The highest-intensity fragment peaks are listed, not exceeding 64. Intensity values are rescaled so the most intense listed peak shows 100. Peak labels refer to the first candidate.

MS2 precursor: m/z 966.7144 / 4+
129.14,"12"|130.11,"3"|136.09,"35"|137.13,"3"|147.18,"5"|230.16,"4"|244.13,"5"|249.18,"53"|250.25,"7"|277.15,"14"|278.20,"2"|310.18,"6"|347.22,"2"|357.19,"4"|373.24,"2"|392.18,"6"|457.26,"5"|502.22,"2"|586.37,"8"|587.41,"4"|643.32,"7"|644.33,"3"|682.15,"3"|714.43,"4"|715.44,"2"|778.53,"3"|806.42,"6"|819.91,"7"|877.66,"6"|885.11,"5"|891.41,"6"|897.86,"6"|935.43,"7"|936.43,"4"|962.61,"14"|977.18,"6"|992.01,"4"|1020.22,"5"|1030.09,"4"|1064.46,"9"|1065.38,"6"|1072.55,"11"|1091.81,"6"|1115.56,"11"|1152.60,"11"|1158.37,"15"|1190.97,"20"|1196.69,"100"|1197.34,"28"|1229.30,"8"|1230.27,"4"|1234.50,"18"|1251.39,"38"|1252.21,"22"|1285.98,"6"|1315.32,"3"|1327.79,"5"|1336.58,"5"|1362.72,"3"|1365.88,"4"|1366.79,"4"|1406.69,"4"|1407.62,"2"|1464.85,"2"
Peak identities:
m/z 147.18: y_1+ +K
m/z 310.18: y_2+ +Y
m/z 457.26: y_3+ +F
m/z 586.37: y_4+ +E
m/z 643.32: y_5+ +G
m/z 806.42: y_6+ +Y
m/z 935.43: y_7+ +E
m/z 1064.46: y_8+ +E
m/z 1406.69: y_11+ +ITQ
m/z 1251.39: y_20++
m/z 1072.55: y_26+++
m/z 1158.37: y_28+++ +QE
m/z 1196.69: y_29+++ +D
m/z 277.15: b_2+ +YI
m/z 392.18: b_3+ +D
m/z 891.41: b_7+
m/z 1362.72: b_11+
m/z 1336.58: b_22++
m/z 129.14: y_1-H2O+
m/z 502.22: b_4-H2O+
m/z 1327.79: b_22-H2O++
m/z 249.18: a_2+
m/z 1115.56: b_9-H2O+ or y_27+++
m/z 1152.60: y_28-H2O+++ or y_28-NH3+++
m/z 1190.97: y_29-NH3+++ or y_29-H2O+++
m/z 1234.50: b_10+ or y_30+++
m/z 962.61: p-H2O++++
m/z 136.09: immonium Y
m/z 587.41: y_4+ 13C
m/z 644.33: y_5+ 13C
m/z 936.43: y_7+ 13C
m/z 1065.38: y_8+ 13C
m/z 1407.62: y_11+ 13C
Hits:
  YIDQEELNKTKPIWTRN(+0.98)PDDITQEEYGEFYK (very weak, 35%)
  YIDQEELNKTKPIWTRNPDDITQEEYGEFYK at M+1 (very weak, 30%)
  YIDQEELNKTKPIWTRNPDDITQ(+0.98)EEYGEFYK (very weak, 15%)
  YIDQEELN(+0.98)KTKPIWTRNPDDITQEEYGEFYK (very weak, 10%)
Source protein: Heat shock protein HSP 90-beta (HSP90AB1, P08238) | Location: 276-306 | Taxon: Homo sapiens

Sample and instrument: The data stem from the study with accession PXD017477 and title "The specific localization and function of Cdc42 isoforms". Sampled organism(s): Homo sapiens. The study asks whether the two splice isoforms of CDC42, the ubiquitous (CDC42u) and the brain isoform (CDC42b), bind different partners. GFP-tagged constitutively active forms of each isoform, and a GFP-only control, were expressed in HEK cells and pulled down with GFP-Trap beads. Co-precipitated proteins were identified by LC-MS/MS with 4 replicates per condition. The sample: strain: HEK; material: cell lysate; extract: GFP-Trap immunoprecipitation, on-bead trypsin/LysC digest; time: 2 days after transfection. The digest was prepared with trypsin. The measurements used Orbitrap Fusion as the mass spectrometer and HCD for fragmentation. Fragment masses are of low resolution, good to about 0.5 m/z.